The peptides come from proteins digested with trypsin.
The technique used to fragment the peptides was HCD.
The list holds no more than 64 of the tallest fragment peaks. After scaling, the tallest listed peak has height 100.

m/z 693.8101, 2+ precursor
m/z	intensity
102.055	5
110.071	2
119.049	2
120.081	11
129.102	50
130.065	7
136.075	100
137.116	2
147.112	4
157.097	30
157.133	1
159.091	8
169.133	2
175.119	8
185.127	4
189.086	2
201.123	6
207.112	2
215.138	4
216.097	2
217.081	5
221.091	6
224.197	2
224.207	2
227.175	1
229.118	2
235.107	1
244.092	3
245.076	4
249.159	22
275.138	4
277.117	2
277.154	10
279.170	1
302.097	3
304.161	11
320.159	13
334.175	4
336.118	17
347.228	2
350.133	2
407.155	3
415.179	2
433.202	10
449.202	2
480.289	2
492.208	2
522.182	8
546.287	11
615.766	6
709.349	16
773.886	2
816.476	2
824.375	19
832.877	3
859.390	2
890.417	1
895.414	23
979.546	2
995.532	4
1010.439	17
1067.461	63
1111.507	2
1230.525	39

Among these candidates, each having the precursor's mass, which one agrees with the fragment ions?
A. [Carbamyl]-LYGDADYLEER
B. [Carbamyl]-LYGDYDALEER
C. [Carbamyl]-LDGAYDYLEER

A, [Carbamyl]-LYGDADYLEER.

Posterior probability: 0.99
Identified fragments: 136.075 -> imm. Y | 1067.461 -> y9+ | 129.102 -> a1+ | 1230.525 -> y10+ | 157.097 -> b1+ | 895.414 -> y7+ | 249.159 -> internal YL-CO | 824.375 -> y6+ | 1010.439 -> y8+ | 336.118 -> internal YGD | 709.349 -> y5+ | 320.159 -> b2+ | 546.287 -> y4+ | 304.161 -> y2+ | 433.202 -> y3+ | 277.154 -> internal YL | 175.119 -> y1+ | 221.091 -> internal YG | 615.766 -> y10++ | 102.055 -> imm. E | 244.092 -> internal GDA | 407.155 -> internal YGDA | 302.097 -> internal DAD | 492.208 -> b4+ | 350.133 -> internal ADY